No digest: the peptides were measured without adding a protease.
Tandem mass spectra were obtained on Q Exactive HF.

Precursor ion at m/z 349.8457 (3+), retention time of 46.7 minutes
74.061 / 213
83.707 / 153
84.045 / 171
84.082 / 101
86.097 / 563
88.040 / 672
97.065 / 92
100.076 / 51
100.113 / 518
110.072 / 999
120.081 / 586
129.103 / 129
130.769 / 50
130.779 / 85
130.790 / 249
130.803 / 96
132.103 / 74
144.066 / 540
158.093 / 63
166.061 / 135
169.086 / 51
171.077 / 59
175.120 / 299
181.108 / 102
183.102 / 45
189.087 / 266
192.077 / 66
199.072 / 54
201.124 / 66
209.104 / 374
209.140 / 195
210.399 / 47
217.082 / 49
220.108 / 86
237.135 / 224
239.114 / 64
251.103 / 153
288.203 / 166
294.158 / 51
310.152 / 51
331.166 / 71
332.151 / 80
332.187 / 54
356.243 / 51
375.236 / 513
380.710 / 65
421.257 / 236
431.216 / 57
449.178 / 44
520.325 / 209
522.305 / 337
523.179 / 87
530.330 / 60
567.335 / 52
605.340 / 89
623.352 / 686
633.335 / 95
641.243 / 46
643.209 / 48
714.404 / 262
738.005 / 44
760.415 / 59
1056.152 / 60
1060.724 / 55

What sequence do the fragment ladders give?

For the precursor at m/z 349.8457 in charge state 3+, the neutral mass is 1046.515 Da.

y series read C-terminus first; origin at water plus a proton (19.018):
y1 175.120: +156.102 = R
y2 288.203: +113.083 = L/I
y3 375.236: +87.033 = S
y4 522.305: +147.069 = F
y5 623.352: +101.047 = T
y6 760.415: +137.063 = H
Step from the final y ion to the whole peptide (MH+): 287.11 = a mass that would fit T + W

Sequence with mass gaps: [287.11]HTFSLR. I and L are not distinguished.

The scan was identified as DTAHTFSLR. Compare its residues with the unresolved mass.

DTA accounts for the 287.11 gap (calc. 287.112).
The peptide's calculated mass is 1046.515 Da.

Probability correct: 0.99
Peak labels:
mz,ion
74.061,immonium T
86.097,immonium L/I
88.040,a(1)+
110.072,immonium H
120.081,immonium F
158.093,y(1)-NH3+
175.120,y(1)+
181.108,int AH-CO
189.087,a(2)+
199.072,b(2)-H2O+
201.124,int SL
209.104,int AH
217.082,b(2)+
239.114,int HT
288.203,y(2)+
310.152,int TAH
375.236,y(3)+
380.710,y(6)++
522.305,y(4)+
605.340,y(5)-H2O+
623.352,y(5)+
760.415,y(6)+